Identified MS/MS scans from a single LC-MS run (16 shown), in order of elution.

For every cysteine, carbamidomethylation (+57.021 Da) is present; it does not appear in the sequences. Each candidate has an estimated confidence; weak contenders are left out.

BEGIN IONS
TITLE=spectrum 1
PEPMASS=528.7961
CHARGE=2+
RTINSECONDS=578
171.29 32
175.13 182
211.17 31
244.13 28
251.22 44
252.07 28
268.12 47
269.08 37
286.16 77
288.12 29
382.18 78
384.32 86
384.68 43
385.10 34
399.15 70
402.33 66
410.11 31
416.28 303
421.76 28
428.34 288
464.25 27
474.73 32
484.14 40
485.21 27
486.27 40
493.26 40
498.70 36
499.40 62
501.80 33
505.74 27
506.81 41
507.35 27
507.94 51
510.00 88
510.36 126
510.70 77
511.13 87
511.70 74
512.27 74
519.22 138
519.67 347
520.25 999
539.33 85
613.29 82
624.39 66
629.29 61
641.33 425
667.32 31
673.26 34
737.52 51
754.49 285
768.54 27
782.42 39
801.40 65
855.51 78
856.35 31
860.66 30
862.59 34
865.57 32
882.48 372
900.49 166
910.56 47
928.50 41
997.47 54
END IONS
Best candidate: RVQQEIQR
Assignment confidence: 99%
Modified residues: none
Bonds covered: 6 of 7
Source protein: Radial spoke protein 3 (AB1Y20_016841, A0AB34I979)
Taxon: Prymnesium parvum
Ion assignments: {"y1": 175.13, "y2-NH3": 286.16, "b3": 384.32, "y3": 416.28, "parent-H2O 2+": 520.25, "a5": 613.29, "b5-NH3": 624.39, "b5": 641.33, "b6": 754.49, "y6": 801.40, "b7": 882.48, "y7": 900.49}

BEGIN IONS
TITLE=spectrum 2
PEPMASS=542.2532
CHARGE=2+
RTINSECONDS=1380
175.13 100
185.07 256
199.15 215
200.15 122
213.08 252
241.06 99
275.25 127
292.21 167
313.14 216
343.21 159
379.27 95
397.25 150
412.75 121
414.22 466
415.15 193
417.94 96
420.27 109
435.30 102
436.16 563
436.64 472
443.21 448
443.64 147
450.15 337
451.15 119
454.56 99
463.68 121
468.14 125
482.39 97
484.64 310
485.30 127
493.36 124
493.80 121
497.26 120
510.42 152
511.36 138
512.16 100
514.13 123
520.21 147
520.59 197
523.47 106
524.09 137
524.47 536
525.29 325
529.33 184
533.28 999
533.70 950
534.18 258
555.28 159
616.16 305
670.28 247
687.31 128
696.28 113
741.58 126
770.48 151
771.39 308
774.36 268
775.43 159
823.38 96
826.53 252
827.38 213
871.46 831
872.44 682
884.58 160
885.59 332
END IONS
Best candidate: DPPSASDPAAR
Assignment confidence: 99%
Modified residues: none
Bonds covered: 8 of 10
Source protein: Uncharacterized protein (AB1Y20_015675, A0AB34JYG2)
Taxon: Prymnesium parvum
Ion assignments: {"y1": 175.13, "a2": 185.07, "b2": 213.08, "b3-H2O": 292.21, "b4 or y4-NH3": 397.25, "y4": 414.22, "y9 2+": 436.16, "b5-H2O": 450.15, "b5-H2O isotope": 451.15, "b5": 468.14, "y10 2+": 484.64, "y5": 529.33, "parent-H2O 2+": 533.28, "b6": 555.28, "y6": 616.16, "b7": 670.28, "y7": 687.31, "y8": 774.36, "y8 isotope": 775.43, "y9": 871.46}

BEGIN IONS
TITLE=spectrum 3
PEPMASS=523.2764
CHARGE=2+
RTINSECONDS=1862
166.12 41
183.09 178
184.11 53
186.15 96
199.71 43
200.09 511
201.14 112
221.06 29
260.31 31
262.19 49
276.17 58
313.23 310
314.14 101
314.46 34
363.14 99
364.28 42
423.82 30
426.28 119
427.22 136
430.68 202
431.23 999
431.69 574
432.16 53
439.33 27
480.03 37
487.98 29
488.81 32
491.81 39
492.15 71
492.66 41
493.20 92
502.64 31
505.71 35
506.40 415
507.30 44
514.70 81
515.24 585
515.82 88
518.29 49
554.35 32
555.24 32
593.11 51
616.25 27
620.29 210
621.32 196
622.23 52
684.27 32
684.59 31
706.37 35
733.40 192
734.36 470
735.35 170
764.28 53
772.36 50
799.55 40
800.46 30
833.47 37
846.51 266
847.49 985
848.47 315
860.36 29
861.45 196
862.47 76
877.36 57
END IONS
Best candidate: AQLLQESEK
Assignment confidence: 99%
Modified residues: none
Bonds covered: 6 of 8
Ion assignments: {"b2-NH3": 183.09, "b2": 200.09, "y2": 276.17, "b3": 313.23, "y3": 363.14, "y7 2+": 423.82, "b4": 426.28, "y4": 492.15, "parent-NH3 2+": 515.24, "b5": 554.35, "y5": 620.29, "y6": 733.40, "y7": 846.51}

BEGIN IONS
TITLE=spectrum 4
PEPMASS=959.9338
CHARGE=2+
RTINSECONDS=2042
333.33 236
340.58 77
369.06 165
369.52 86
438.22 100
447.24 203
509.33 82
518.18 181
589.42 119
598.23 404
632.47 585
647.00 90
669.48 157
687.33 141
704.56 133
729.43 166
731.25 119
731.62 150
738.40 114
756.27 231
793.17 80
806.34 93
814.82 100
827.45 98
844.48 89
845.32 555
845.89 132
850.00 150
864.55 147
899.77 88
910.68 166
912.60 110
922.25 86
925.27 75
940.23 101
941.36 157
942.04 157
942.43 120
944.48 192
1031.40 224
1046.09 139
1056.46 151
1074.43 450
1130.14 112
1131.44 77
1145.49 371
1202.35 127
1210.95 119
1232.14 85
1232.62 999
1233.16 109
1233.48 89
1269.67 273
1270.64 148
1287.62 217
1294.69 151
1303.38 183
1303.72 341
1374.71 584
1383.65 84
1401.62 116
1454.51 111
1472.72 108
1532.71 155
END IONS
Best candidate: EQESAAASNSVNVNANADK
Assignment confidence: 99%
Modified residues: none
Bonds covered: 13 of 18
Source protein: Uncharacterized protein (AB1Y20_007970, A0AB34IV91)
Taxon: Prymnesium parvum
Ion assignments: {"y3": 333.33, "b3-H2O": 369.06, "y4": 447.24, "y5": 518.18, "b6-H2O": 598.23, "y6": 632.47, "b7-H2O": 669.48, "b7": 687.33, "y7": 731.25, "b8-H2O": 756.27, "y8-H2O": 827.45, "y8": 845.32, "y9": 944.48, "y10": 1031.40, "b11-H2O": 1056.46, "b11": 1074.43, "y11": 1145.49, "y12": 1232.62, "b13-H2O": 1269.67, "b13-H2O isotope": 1270.64, "b13": 1287.62, "y13": 1303.72, "y14": 1374.71, "b14-H2O": 1383.65, "b14": 1401.62, "b15-H2O": 1454.51, "b15": 1472.72, "y16": 1532.71}

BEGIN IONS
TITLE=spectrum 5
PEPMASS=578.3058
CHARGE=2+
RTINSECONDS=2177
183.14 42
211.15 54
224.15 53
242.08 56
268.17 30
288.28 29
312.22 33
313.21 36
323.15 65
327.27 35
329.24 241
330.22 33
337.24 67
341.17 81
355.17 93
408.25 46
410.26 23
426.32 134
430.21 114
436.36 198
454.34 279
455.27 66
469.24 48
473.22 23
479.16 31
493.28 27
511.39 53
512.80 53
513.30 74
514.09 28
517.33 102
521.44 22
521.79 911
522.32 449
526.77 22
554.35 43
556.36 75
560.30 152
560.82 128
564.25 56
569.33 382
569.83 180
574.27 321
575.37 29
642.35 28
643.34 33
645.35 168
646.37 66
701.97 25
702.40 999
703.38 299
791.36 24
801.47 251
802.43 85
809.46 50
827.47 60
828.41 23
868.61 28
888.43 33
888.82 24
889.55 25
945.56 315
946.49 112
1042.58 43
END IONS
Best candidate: LSATHESAALR
Assignment confidence: 98%
Modified residues: none
Bonds covered: 4 of 10
Source protein: enoyl-CoA hydratase (AB1Y20_000089, A0AB34K5D5)
Taxon: Prymnesium parvum
Ion assignments: {"b2-H2O": 183.14, "y2": 288.28, "y3-H2O": 341.17, "b4-H2O": 355.17, "y4": 430.21, "y5": 517.33, "y10 2+": 521.79, "parent-H2O 2+": 569.33, "b9": 868.61, "y10": 1042.58}

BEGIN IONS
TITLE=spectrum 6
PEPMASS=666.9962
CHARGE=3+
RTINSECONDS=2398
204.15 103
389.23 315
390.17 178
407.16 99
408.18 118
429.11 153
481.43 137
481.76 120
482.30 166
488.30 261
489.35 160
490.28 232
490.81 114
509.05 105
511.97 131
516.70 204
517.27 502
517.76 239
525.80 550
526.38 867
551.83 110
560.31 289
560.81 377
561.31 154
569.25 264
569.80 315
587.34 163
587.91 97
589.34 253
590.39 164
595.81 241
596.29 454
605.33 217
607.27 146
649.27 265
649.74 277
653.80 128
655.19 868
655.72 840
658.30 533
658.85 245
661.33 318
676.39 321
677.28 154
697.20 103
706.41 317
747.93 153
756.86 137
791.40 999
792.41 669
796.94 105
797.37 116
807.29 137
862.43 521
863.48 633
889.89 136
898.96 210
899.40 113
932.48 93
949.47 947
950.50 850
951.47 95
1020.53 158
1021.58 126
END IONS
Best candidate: QTTAHALQQASADSTVNAGK
Assignment confidence: 90%
Modified residues: none
Bonds covered: 9 of 19
Source protein: cGMP-dependent protein kinase (AB1Y20_012674, A0AB34ILH4)
Taxon: Prymnesium parvum
Ion assignments: {"y2": 204.15, "y4": 389.23, "y5": 488.30, "b9 2+": 490.28, "b10 2+": 525.80, "b11-H2O 2+": 560.31, "b11 2+": 569.25, "y6": 589.34, "b12-H2O 2+": 595.81, "parent-H2O 3+": 661.33, "y7": 676.39, "y7 isotope": 677.28, "y8": 791.40, "b16-H2O 2+": 796.94, "y9": 862.43, "y10-NH3": 932.48, "y10": 949.47, "y11": 1020.53, "y11 isotope": 1021.58}

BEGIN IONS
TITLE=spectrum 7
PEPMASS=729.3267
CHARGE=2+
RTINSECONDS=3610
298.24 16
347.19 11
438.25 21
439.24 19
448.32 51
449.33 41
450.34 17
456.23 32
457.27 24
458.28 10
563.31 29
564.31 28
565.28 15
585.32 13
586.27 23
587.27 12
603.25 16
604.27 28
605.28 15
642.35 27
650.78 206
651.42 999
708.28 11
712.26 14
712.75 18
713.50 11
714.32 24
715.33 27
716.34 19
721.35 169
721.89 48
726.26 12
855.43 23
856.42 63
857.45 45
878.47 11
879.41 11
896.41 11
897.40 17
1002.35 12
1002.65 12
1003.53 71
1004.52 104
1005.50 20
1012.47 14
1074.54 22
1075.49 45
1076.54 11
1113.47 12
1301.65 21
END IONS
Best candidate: GTPEAFEYDTTAR
Assignment confidence: 90%
Modified residues: none
Bonds covered: 5 of 12
Source protein: Uncharacterized protein (AB1Y20_017598, A0AB34JKP4)
Taxon: Prymnesium parvum
Ion assignments: {"b5-H2O": 438.25, "y4": 448.32, "b5": 456.23, "y5": 563.31, "b6-NH3": 586.27, "b6-NH3 isotope": 587.27, "y11 2+": 650.78, "b7-H2O": 714.32, "b7-NH3": 715.33, "y7": 855.43}

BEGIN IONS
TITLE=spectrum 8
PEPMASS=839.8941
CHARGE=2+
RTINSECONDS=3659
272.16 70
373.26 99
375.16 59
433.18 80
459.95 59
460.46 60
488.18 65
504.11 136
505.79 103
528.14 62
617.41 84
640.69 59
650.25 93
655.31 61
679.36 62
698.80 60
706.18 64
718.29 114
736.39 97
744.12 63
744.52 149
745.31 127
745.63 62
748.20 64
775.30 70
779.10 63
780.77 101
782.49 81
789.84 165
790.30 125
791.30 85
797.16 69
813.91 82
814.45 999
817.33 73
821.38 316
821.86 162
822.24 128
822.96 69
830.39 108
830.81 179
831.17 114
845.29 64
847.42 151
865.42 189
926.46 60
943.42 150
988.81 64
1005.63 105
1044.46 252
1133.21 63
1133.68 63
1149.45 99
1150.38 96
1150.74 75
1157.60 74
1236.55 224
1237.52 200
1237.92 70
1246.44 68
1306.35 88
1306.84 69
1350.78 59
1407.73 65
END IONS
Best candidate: GAYTELTEPEGASTPR
Assignment confidence: 90%
Modified residues: none
Bonds covered: 7 of 15
Source protein: Sugar phosphate transporter domain-containing protein (AB1Y20_013886, A0AB34IHA3)
Taxon: Prymnesium parvum
Ion assignments: {"y2": 272.16, "y3": 373.26, "b4-H2O": 375.16, "y4": 460.46, "b5-H2O": 504.11, "b6-H2O": 617.41, "b7-H2O": 718.29, "b7": 736.39, "y8": 814.45, "parent-H2O 2+": 830.81, "b8-H2O": 847.42, "b8": 865.42, "y9-NH3": 926.46, "y9": 943.42, "y10": 1044.46, "y11": 1157.60, "b14": 1407.73}

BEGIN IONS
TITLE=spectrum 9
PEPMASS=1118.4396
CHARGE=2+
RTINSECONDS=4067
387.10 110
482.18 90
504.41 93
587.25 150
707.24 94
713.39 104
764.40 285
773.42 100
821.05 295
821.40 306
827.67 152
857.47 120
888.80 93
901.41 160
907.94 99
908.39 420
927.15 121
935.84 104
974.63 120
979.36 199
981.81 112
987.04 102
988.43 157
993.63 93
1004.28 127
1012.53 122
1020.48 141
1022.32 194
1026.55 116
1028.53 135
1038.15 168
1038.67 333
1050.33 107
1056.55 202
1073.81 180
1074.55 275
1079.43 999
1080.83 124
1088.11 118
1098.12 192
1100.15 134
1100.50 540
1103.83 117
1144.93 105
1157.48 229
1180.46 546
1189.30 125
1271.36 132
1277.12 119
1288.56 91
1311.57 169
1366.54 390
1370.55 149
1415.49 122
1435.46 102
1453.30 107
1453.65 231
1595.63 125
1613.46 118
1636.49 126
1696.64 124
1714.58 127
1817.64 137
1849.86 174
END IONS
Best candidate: FLSSSTCSWTGNSGGCCPDR
Assignment confidence: 99%
Modified residues: only the fixed ones
Bonds covered: 14 of 19
Source protein: SSD domain-containing protein (AB1Y20_002357, A0AB34J942)
Taxon: Prymnesium parvum
Ion assignments: {"y3": 387.10, "b5-H2O": 504.41, "y5": 707.24, "y6": 764.40, "y7": 821.40, "y16 2+": 901.41, "y8": 908.39, "y18 2+": 988.43, "y9": 1022.32, "a9": 1028.53, "b9-H2O": 1038.67, "b9": 1056.55, "y10": 1079.43, "b10": 1157.48, "y11": 1180.46, "b12-NH3": 1311.57, "y12": 1366.54, "b13": 1415.49, "y13": 1453.65, "y14-H2O": 1595.63, "y14": 1613.46, "y15-H2O": 1696.64, "y15": 1714.58, "b17": 1849.86}

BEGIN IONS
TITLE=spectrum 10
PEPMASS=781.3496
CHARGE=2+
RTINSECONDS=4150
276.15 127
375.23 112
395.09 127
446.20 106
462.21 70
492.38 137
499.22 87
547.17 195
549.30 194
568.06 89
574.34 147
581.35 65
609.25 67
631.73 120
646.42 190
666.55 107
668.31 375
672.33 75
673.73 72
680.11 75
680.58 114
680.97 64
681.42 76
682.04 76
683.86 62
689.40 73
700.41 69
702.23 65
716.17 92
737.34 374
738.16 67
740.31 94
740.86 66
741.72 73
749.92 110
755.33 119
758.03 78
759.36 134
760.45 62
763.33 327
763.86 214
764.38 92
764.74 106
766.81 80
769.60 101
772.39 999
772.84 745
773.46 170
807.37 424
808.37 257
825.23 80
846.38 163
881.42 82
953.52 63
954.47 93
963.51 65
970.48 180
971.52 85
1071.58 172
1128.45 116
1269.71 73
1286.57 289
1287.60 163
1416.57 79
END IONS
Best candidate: FQGTGTYPEWTM(ox)K
Assignment confidence: 99%
Modified residues: oxidation on M12
Bonds covered: 6 of 12
Source protein: Uncharacterized protein (AB1Y20_001583, A0AB34KC29)
Taxon: Prymnesium parvum
Ion assignments: {"b2": 276.15, "b6-H2O": 574.34, "y4": 581.35, "b7-H2O": 737.34, "b7-H2O isotope": 738.16, "b7": 755.33, "parent-H2O 2+": 772.39, "y6": 807.37, "y6 isotope": 808.37, "b9-H2O": 963.51, "y7": 970.48, "y7 isotope": 971.52, "y8": 1071.58, "y9": 1128.45, "y11": 1286.57, "y11 isotope": 1287.60}

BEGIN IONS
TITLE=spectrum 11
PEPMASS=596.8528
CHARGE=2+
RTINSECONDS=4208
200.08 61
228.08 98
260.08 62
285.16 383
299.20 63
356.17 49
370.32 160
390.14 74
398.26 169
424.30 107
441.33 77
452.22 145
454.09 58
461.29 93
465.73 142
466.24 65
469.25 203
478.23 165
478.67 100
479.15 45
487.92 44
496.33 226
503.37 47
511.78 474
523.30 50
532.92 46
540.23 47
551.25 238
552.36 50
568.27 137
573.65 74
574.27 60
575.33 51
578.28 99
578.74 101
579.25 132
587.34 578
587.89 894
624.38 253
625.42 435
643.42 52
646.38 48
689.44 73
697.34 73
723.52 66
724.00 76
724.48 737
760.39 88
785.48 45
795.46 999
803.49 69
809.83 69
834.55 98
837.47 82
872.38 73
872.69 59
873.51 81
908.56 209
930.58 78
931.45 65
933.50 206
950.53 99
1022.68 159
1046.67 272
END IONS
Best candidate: GINLAVEHVLK
Assignment confidence: 99%
Modified residues: none
Bonds covered: 9 of 10
Source protein: Uncharacterized protein (AB1Y20_020733, A0AB34JW33)
Taxon: Prymnesium parvum
Ion assignments: {"y2": 260.08, "b3": 285.16, "a4": 370.32, "b4": 398.26, "a5": 441.33, "b5-NH3": 452.22, "b5": 469.25, "y4-H2O": 478.23, "y4": 496.33, "y9 2+": 511.78, "b6-NH3": 551.25, "b6-NH3 isotope": 552.36, "b6": 568.27, "parent-H2O 2+": 587.89, "y5": 625.42, "b7": 697.34, "y6": 724.48, "y7": 795.46, "b8": 834.55, "y8": 908.56, "b9": 933.50, "y9": 1022.68, "b10": 1046.67}

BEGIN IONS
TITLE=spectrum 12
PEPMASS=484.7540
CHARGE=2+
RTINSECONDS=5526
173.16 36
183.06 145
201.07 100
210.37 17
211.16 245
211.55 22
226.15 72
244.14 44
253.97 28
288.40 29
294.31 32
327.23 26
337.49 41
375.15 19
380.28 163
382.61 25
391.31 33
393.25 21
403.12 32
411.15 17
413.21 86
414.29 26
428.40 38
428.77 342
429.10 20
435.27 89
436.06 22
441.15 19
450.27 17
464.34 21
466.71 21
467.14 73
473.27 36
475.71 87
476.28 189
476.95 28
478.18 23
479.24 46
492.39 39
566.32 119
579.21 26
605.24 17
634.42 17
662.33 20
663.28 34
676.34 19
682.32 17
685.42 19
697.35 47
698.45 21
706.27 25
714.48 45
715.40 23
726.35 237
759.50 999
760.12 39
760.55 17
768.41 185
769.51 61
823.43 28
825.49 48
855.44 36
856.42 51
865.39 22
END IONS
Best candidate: ISAMMFLR
Assignment confidence: 99%
Modified residues: none
Bonds covered: 5 of 7
Source protein: beta-glucosidase (AB1Y20_003841, A0AB34J8F0)
Taxon: Prymnesium parvum
Ion assignments: {"a2": 173.16, "b2-H2O": 183.06, "b2": 201.07, "a3": 244.14, "b4": 403.12, "y3": 435.27, "parent-H2O 2+": 475.71, "y4": 566.32, "b6-H2O": 663.28, "y5": 697.35, "y5 isotope": 698.45, "y6": 768.41, "y6 isotope": 769.51, "y7": 855.44}

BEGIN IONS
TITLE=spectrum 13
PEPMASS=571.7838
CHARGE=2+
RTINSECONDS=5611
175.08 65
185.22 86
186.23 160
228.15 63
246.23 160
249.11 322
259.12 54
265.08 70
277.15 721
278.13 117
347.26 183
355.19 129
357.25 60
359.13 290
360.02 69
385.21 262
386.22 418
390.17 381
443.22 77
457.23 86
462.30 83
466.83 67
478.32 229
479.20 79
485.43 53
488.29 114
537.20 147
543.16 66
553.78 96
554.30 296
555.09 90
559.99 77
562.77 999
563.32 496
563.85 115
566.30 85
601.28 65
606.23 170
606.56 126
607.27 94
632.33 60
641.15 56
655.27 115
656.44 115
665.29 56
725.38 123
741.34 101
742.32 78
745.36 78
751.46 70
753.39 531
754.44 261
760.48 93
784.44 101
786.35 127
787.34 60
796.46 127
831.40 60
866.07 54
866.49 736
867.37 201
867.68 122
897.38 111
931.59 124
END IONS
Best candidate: FELFQMTAR
Assignment confidence: 99%
Modified residues: none
Bonds covered: 7 of 8
Source protein: Non-specific serine/threonine protein kinase (AB1Y20_014301, A0AB34IFE2)
Taxon: Prymnesium parvum
Ion assignments: {"y1": 175.08, "y2-H2O": 228.15, "y2": 246.23, "a2": 249.11, "b2-H2O": 259.12, "b2": 277.15, "y3": 347.26, "b3": 390.17, "y4": 478.32, "y4 isotope": 479.20, "b4": 537.20, "parent-H2O 2+": 562.77, "y5": 606.23, "b5": 665.29, "y6": 753.39, "y6 isotope": 754.44, "b6": 796.46, "y7": 866.49, "y7 isotope": 867.37, "b7": 897.38}

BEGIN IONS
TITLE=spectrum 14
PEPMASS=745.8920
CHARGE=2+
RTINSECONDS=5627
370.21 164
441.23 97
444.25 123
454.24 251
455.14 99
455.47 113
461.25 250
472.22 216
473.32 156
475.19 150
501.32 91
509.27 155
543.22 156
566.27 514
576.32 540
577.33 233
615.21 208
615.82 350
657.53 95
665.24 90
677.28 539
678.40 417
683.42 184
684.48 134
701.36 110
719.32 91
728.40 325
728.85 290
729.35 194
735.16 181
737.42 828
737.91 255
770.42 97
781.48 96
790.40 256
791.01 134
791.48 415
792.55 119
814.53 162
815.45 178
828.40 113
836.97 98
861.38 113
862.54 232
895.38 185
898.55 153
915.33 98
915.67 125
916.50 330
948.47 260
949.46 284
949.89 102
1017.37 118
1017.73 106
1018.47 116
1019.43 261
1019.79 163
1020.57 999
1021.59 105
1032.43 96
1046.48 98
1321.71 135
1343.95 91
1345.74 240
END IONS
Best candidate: AVSTIASAITDWQK
Assignment confidence: 99%
Modified residues: none
Bonds covered: 7 of 13
Source protein: polyribonucleotide nucleotidyltransferase (AB1Y20_019458, A0AB34JR88)
Taxon: Prymnesium parvum
Ion assignments: {"a5 or y3-NH3": 444.25, "b5-H2O": 454.24, "b5-H2O isotope": 455.14, "y3": 461.25, "b5": 472.22, "b6": 543.22, "y4": 576.32, "y4 isotope": 577.33, "y5": 677.28, "b8-H2O": 683.42, "b8": 701.36, "y6": 790.40, "b9": 814.53, "y7": 861.38, "y8": 948.47, "y9": 1019.43}

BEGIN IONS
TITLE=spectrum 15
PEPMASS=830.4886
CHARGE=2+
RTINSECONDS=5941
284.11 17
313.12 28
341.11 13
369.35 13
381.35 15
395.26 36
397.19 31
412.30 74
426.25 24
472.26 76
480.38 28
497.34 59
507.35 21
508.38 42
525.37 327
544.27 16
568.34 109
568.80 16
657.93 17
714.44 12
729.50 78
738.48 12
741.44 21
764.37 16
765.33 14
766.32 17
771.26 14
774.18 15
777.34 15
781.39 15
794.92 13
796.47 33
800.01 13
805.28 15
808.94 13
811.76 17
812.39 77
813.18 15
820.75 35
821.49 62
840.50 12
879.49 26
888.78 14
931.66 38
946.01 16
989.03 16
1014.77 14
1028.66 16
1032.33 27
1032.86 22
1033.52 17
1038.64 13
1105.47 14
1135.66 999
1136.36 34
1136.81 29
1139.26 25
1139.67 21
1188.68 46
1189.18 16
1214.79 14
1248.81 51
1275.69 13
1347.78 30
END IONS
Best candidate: ALQVLPPLVGTVPEAR
Assignment confidence: 99%
Modified residues: none
Bonds covered: 5 of 15
Source protein: Intraflagellar transport protein 56 (AB1Y20_019017, A0AB34JSZ3)
Taxon: Prymnesium parvum
Ion assignments: {"b3": 313.12, "b4-NH3": 395.26, "b4": 412.30, "y4": 472.26, "a5": 497.34, "b5-H2O": 507.35, "b5-NH3": 508.38, "b5": 525.37, "y11 2+": 568.34, "y7": 729.50, "parent-H2O 2+": 821.49, "b9": 931.66, "y11": 1135.66, "b12": 1188.68, "y12": 1248.81, "y13": 1347.78}

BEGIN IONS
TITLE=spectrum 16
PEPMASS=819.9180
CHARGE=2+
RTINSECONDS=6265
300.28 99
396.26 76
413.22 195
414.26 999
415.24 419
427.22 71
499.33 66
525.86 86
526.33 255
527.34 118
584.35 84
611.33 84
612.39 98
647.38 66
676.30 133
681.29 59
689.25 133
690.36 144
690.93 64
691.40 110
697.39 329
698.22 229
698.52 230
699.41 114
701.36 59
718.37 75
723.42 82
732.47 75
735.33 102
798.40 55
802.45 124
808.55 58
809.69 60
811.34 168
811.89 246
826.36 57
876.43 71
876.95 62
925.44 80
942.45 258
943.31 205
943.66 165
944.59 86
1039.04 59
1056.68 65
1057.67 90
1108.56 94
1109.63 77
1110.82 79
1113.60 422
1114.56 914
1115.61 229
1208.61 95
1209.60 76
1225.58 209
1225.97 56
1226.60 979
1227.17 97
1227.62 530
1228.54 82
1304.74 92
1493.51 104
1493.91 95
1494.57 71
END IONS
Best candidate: AVELLGDDEPWPGLK
Assignment confidence: 99%
Modified residues: none
Bonds covered: 6 of 14
Source protein: DUF1995 domain-containing protein (AB1Y20_000590, A0AB34K5A6)
Taxon: Prymnesium parvum
Ion assignments: {"b3 or y3-NH3": 300.28, "b4": 413.22, "y4": 414.26, "b5": 526.33, "b5 isotope": 527.34, "y6": 697.39, "y13 2+": 735.33, "y7-H2O": 808.55, "parent-NH3 2+": 811.89, "y7": 826.36, "b9-NH3": 925.44, "b9": 942.45, "y10": 1113.60, "y11-H2O": 1208.61, "b11": 1225.58, "y11": 1226.60}

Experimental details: The biological source of the sample is Prymnesium parvum. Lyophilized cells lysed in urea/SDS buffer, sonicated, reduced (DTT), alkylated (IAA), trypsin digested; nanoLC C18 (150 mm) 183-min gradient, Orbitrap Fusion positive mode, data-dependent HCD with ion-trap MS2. Experimental condition: strain: 12B1; material: lyophilized cell pellet; extract: tryptic peptides (urea/SDS lysate). Protein cleavage by trypsin. Data were collected with CID fragmentation on Orbitrap Fusion. Fragment m/z values are accurate only to about 0.5.